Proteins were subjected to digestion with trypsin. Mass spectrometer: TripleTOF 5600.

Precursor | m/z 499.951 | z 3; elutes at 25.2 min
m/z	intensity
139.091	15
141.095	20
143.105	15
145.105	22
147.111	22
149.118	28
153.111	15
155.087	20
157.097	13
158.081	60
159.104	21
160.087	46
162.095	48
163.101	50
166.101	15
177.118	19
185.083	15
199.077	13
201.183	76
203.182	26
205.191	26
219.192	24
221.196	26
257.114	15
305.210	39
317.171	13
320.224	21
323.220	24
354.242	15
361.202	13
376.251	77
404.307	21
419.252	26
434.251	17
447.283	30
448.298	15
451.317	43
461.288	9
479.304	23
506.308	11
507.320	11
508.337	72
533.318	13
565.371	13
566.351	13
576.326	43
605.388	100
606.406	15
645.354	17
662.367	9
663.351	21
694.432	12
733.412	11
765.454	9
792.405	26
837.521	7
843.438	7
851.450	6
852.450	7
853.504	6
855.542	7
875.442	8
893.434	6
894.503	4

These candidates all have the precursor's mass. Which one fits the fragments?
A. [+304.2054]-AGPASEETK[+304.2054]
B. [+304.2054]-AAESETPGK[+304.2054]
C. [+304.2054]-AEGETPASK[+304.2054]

B: [+304.2054]-AAESETPGK[+304.2054].

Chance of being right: 99%
Labelled peaks: intact tag at 305.210; b1 at 376.251; b2 at 447.283; y1 at 451.317; y2 at 508.337; b3 at 576.326; y3 at 605.388; b4-H2O at 645.354; b4 at 663.351; b5 at 792.405; b6-H2O at 875.442; b6 at 893.434